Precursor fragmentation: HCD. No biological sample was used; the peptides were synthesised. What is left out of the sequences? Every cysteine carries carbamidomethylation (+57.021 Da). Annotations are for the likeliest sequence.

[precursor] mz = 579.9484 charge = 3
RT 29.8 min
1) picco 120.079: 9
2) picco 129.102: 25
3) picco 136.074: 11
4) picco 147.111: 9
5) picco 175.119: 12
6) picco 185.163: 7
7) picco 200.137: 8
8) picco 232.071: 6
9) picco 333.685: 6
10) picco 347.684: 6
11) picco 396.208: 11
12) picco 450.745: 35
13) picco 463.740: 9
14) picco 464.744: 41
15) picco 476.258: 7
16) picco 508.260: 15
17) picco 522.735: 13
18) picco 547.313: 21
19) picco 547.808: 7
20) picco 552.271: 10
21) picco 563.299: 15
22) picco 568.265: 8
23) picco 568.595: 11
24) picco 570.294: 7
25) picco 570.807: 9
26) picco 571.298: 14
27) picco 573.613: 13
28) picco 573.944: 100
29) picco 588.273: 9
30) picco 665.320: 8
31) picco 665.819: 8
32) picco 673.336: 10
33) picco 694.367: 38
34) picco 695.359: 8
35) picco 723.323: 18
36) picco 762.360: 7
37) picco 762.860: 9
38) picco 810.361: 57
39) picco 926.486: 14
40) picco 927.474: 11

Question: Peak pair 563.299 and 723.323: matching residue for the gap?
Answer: Difference 160.024, in line with cysteine (C) with carbamidomethylation (residue mass 160.031).

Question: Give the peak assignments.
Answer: 175.119 y1, 476.258 y4, 563.299 y5, 723.323 y6, 810.361 y7, 522.735 y9(2+), 694.367 b5, 347.684 b5(2+), 396.208 b6(2+), 464.744 b7(2+), 508.260 b8(2+), 588.273 b9(2+), 200.137 a2, 573.944 parent-18(3+), 120.079 immonium F, 136.074 immonium Y

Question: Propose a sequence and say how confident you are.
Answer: NLRYFPHSCSMLGR
Est. probability: 0.99

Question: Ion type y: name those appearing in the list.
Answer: y1, y4, y5, y6, y7 and y9.